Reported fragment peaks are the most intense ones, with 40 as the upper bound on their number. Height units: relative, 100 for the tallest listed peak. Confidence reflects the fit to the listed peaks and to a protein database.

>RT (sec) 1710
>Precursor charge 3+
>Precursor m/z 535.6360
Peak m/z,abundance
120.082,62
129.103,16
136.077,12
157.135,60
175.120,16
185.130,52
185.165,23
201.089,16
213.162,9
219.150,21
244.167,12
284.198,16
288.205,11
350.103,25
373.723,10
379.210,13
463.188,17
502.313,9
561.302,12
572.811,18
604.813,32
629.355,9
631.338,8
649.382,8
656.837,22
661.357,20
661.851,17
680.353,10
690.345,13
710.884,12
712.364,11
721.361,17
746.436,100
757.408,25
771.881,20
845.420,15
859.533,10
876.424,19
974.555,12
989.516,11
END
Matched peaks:
mz,ion
175.12,y1 +R
502.31,y4 +AQK
649.38,y5 +F
746.44,y6 +P
373.72,y6++
859.53,y7 +L
974.56,y8 +D
561.30,y9++ +M(+15.99)
604.81,y10++ +S
661.36,y11++ +I
710.88,y12++ +V
185.13,b2 +AL
284.20,b3 +V
572.81,y10-CH4SO++
629.36,y11-CH4SO++
157.14,a2
185.17,LV-CO internal
213.16,LV internal
350.10,SM(+15.99)D internal
463.19,ISM(+15.99)D internal
120.08,imm. F
Top candidate: ALVISM(+15.99)DLPFAQKR, 99%
PTMs: oxidation on M6 | Explained intensity: 65% | Cleavages seen: 10 of 13 | Residues the ladder does not order: A1-L2, A11-K13

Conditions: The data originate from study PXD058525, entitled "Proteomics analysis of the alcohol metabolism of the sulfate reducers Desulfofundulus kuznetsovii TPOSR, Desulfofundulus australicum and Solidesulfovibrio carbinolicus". Sample conditions: material: cells; genotype: wild type; treatment: electron donor: ethanol; dose: 20 mM; medium: sulfate basal medium with cobalt and vitamin B12; time: mid-exponential phase. Cleaved with trypsin. MS instrument: Orbitrap Exploris 480 | fragmentation: HCD.